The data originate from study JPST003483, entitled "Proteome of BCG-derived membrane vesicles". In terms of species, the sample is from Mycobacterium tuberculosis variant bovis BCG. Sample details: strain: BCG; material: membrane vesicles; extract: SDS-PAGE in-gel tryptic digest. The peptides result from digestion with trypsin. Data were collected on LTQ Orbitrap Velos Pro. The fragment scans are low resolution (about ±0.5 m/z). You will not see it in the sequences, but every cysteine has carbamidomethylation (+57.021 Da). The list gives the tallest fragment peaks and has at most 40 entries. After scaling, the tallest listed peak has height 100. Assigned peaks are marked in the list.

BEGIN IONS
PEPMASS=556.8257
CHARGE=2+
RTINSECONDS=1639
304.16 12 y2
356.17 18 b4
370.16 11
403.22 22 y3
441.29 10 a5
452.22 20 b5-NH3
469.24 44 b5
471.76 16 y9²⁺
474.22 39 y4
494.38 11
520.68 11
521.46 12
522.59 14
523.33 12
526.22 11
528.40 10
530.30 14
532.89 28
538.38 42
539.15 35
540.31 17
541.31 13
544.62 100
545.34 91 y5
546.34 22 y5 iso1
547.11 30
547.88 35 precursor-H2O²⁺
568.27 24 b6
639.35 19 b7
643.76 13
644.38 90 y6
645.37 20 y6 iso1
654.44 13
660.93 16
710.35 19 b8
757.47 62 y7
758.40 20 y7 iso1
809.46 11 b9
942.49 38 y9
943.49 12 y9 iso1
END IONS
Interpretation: VAGQLVAAVER
Match confidence: almost certain
PTMs: none
Calculated mass: 1111.6350 Da
Mass error: +1.7 ppm
Matched intensity: 61%
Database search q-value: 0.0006
Measured neutral mass: 1111.637 Da
Stretches of unproven order: V1-A2, G3-Q4, E10-R11